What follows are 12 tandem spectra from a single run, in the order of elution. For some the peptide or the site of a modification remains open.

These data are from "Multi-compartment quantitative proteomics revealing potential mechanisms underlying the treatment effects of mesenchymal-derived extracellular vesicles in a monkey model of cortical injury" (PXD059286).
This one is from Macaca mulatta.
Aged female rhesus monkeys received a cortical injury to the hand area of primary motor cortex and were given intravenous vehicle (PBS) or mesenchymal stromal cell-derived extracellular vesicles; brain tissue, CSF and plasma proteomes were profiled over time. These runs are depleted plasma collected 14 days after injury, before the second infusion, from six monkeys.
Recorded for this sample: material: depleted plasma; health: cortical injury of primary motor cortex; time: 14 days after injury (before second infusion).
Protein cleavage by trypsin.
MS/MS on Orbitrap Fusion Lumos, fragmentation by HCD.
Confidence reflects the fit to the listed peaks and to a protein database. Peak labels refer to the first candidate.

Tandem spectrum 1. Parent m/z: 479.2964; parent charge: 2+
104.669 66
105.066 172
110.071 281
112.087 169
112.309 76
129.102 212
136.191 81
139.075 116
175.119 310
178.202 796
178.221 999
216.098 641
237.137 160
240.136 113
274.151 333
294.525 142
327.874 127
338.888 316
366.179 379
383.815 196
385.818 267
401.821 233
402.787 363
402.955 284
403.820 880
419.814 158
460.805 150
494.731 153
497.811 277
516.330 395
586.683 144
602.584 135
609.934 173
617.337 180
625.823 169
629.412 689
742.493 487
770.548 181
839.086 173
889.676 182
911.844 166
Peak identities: 175.119 (y(1) +R) | 516.330 (y(4) +KNV) | 629.412 (y(5) +L) | 742.493 (y(6) +I) | 216.098 (b(2) +SQ) | 112.087 (imm. R-17)
Proposed sequence: SQILKNVR
Confidence: likely

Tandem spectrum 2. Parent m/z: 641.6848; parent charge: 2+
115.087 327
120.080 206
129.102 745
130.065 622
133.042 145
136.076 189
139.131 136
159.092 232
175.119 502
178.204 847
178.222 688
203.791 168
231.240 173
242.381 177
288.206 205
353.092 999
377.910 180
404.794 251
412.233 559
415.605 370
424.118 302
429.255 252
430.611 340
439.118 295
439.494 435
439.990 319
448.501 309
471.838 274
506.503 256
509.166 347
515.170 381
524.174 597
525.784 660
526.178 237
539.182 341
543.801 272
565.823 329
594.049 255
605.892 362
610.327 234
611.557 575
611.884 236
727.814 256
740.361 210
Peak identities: -
Proposed sequence: unidentified

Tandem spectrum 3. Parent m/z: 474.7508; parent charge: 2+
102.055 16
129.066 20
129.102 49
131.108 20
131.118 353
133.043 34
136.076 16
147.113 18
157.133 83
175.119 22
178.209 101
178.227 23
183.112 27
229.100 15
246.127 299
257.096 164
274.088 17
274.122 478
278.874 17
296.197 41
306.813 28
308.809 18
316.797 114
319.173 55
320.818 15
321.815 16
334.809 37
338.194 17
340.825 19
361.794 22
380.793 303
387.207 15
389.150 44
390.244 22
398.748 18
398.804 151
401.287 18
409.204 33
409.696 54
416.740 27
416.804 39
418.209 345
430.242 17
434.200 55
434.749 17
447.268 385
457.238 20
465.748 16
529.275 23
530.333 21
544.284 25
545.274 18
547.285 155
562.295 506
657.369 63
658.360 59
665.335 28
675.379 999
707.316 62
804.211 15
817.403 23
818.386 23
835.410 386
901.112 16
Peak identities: -
Proposed sequence: unidentified

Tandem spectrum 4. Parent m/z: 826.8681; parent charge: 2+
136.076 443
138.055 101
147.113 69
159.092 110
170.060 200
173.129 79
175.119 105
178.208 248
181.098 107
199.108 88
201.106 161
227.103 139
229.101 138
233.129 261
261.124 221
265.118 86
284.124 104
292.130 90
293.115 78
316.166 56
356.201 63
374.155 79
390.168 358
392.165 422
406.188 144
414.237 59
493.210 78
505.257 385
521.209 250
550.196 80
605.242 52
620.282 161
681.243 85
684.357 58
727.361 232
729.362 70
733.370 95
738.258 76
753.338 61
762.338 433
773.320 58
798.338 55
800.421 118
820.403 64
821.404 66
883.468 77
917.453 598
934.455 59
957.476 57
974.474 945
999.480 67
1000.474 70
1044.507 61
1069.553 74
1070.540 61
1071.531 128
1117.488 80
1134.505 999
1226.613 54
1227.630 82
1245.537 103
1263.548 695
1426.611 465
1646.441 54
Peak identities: -
Proposed sequence: unidentified
Seems to contain ions of: MPYEC(cam)GPSLDVC(cam)AR, charge 2, m/z 827.86; its peaks: 175.119 (y(1)) | 229.101 (b(2)) | 392.165 (b(3)) | 406.188 (y(3)) | 505.257 (y(4)) | 521.209 (b(4)) | 620.282 (y(5)) | 733.370 (y(6)) | 738.258 (b(6)) | 820.403 (y(7)) | 917.453 (y(8)) | 974.474 (y(9)) | 1134.505 (y(10)) | 1263.548 (y(11)) | 1426.611 (y(12))

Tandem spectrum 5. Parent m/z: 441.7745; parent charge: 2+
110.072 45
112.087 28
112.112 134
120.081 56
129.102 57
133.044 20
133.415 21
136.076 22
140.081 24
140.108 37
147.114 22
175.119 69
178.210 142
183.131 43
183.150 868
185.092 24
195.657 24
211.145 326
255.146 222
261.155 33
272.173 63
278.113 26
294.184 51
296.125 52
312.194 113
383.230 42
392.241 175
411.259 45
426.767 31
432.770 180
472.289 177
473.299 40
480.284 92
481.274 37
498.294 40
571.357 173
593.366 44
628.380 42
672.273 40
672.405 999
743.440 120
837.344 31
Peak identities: -
Proposed sequence: none found

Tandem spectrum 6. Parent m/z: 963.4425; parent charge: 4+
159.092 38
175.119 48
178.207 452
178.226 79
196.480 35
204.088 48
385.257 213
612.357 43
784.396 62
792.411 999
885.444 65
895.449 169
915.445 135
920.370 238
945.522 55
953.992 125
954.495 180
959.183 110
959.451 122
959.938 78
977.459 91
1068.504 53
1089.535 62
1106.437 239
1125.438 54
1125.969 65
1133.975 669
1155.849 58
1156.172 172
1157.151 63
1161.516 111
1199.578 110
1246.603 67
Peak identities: -
Proposed sequence: unassigned

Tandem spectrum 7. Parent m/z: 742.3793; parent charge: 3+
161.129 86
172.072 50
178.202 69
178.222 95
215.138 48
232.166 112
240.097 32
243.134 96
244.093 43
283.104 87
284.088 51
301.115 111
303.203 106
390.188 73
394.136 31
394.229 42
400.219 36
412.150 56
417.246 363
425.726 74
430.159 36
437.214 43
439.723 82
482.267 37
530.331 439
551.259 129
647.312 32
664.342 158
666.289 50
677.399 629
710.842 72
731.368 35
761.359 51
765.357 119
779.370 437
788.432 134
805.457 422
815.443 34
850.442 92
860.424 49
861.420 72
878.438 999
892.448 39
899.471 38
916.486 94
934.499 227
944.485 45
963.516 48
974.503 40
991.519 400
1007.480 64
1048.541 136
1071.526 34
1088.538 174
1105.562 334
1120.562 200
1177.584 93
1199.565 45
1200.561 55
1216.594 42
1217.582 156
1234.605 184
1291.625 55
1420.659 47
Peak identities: -
Proposed sequence: no peptide assigned

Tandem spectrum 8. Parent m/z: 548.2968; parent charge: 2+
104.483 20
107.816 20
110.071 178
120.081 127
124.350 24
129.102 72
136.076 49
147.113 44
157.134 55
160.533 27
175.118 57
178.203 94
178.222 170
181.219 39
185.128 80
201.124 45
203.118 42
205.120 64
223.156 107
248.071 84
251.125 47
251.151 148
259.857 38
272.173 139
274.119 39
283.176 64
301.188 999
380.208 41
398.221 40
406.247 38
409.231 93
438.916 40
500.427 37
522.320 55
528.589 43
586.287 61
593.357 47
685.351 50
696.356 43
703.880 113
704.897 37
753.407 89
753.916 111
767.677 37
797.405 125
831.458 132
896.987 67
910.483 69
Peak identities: -
Proposed sequence: not identified

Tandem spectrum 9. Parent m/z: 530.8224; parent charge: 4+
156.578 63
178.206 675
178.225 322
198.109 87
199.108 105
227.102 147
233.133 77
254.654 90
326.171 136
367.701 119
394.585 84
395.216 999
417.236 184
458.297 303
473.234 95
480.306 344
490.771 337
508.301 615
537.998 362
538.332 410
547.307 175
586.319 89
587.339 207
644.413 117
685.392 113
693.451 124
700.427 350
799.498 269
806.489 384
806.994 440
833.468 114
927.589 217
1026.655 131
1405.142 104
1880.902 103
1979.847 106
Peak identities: -
Proposed sequence: no reliable match
Seems to contain ions of: RTHLPEVFLVKVLEPTLK, charge 4, m/z 530.57; its peaks: 395.216 (b(3)) | 458.297 (y(4)) | 508.301 (b(4)) | 587.339 (y(5)) | 700.427 (y(6)) | 833.468 (b(7)) | 927.589 (y(8)) | 1026.655 (y(9))

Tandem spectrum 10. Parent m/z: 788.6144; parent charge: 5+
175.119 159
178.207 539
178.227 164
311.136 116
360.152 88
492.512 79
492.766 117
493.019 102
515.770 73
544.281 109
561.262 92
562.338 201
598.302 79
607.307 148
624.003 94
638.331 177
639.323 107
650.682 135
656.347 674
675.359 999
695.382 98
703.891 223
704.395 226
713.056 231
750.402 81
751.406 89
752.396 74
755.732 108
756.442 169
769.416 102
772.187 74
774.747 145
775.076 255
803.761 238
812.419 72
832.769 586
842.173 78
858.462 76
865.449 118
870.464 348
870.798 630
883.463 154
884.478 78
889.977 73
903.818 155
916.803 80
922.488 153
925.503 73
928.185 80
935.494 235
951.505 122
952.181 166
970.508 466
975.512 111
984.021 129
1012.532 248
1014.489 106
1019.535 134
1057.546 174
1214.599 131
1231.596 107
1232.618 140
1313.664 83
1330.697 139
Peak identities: 175.119 (y(1) +R) | 562.338 (y(9)^2+) | 703.891 (y(12)^2+ +APD) | 858.462 (y(15)^2+ +PPD) | 935.494 (y(17)^2+ +PG) | 624.003 (y(17)^3+) | 984.021 (y(18)^2+ +P) | 1012.532 (y(19)^2+ +G) | 675.359 (y(19)^3+) | 713.056 (y(20)^3+ +L) | 755.732 (y(21)^3+ +Q) | 774.747 (y(22)^3+ +G) | 803.761 (y(23)^3+ +S) | 832.769 (y(24)^3+ +S) | 870.464 (y(25)^3+ +L) | 922.488 (y(27)^3+ +GV) | 951.505 (y(28)^3+ +S) | 970.508 (y(29)^3+ +G) | 1019.535 (y(30)^3+ +F) | 1057.546 (y(31)^3+ +N) | 656.347 (b(8)) | 769.416 (b(9) +L) | 883.463 (b(10) +N) | 1231.596 (b(14)) | 1330.697 (b(15) +V) | 695.382 (y(5)-17) | 975.512 (y(18)-17^2+) | 311.136 (b(4)-17) | 638.331 (b(8)-18) | 751.406 (b(9)-18) | 752.396 (b(9)-17) | 865.449 (b(10)-18) | 1214.599 (b(14)-17) | 1313.664 (b(15)-17) | 360.152 (SSGQ internal) | 704.395 (y(12)^2+ iso1) | 775.076 (y(22)^3+ iso1) | 870.798 (y(25)^3+ iso1)
Proposed sequence: QAGAAGSLLNFGSGVLSSGQLGPPGPPDAPDRAALHPFRR
Confidence: confident
Backbone bonds with an ion: 20 of 39; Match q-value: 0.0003; Protein match: Inter-alpha-trypsin inhibitor heavy chain 4 (ITIH4, F7GAF7); Taxon: Macaca mulatta; Residues the ladder does not order: Q1-L8, P24-G25, P26-D28, A29-D31, R32-R39

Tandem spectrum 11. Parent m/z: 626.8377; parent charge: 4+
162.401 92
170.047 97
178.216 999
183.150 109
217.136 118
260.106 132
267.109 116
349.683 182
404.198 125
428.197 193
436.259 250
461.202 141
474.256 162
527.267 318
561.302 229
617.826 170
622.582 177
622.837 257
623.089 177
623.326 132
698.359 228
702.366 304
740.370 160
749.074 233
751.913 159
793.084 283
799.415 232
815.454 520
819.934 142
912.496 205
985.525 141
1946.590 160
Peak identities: 561.302 (y(5)) | 698.359 (y(6) +H) | 349.683 (y(6)^2+) | 799.415 (y(7) +T) | 912.496 (y(8) +L) | 815.454 (y(14)^2+) | 749.074 (y(19)^3+) | 740.370 (b(12)^2+) | 985.525 (b(8)-18) | 622.582 (prec-17^4+) | 622.837 (prec-17^4+ iso1) | 623.089 (prec-17^4+ iso2)
Proposed sequence: KMLEEIMKYEALILTHDASIR
Confidence: probable
Backbone bonds with an ion: 7 of 20; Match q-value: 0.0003; Residues the ladder does not order: K1-M2, L3-M7, K8-L12, D17-R21

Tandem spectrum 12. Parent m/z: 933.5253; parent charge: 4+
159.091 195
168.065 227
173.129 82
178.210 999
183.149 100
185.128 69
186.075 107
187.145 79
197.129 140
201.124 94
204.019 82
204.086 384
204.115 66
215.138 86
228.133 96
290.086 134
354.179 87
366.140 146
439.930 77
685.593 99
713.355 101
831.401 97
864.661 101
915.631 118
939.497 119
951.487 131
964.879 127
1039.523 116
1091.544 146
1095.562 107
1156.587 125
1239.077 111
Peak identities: -
Proposed sequence: unknown